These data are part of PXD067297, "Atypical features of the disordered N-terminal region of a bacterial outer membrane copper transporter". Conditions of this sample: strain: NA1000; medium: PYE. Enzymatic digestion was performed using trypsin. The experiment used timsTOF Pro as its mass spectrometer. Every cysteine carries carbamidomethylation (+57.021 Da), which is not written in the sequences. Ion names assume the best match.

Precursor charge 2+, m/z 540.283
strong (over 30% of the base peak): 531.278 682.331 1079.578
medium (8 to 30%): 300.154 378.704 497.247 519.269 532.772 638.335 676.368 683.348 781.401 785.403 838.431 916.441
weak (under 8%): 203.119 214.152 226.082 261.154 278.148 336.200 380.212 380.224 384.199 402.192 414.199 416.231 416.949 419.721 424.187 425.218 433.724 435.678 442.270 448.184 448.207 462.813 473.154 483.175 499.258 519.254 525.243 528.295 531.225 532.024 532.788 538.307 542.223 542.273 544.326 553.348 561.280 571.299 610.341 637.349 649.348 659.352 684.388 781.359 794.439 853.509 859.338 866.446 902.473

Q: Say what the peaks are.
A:
- 531.278: parent-H2O++
- 1079.578: parent
- 838.431: y6
- 916.441: b7-NH3
- 638.335: b5-NH3
- 785.403: b6-NH3
- 214.152: a2
- 542.273: b4
- 278.148: y2
- 425.218: y3
- 637.349: b5-H2O
- 525.243: b4-NH3
- 419.721: y6++
- 538.307: y4
- 561.280: int YHLF

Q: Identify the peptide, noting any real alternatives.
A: QLYHLFMK
Confidence: high
Next best: none